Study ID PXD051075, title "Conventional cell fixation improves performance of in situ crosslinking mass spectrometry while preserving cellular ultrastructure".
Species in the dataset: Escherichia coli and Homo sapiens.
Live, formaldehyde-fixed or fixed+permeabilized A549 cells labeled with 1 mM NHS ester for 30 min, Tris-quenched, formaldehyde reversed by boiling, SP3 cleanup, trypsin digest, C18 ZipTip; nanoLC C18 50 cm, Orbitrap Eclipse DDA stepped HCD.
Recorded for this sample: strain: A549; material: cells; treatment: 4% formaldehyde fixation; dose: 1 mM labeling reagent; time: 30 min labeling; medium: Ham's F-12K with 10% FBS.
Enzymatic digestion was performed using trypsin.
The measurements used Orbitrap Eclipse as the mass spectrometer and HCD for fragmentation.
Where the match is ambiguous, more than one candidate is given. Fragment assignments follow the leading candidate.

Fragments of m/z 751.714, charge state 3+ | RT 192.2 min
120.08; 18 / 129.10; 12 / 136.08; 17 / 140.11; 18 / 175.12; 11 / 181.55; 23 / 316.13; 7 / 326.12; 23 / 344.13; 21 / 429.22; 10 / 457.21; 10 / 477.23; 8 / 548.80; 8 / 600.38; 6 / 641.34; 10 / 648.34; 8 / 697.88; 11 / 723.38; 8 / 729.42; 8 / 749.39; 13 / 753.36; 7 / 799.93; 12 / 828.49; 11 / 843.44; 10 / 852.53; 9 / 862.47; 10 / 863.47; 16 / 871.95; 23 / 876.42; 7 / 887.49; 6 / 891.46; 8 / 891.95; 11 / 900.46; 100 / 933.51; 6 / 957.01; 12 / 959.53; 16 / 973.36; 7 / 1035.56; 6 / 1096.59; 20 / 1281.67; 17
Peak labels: 129.10: a2; 136.08: imm(Y); 477.23: internal YEK(prop); 648.34: y5; 749.39: y6; 862.47: y7; 900.46: b8-H2O; 933.51: y8
Sequence: GVYEK(prop)VGEATETALTC(cam)LVEK
Assignment confidence: 0.35
Next best: none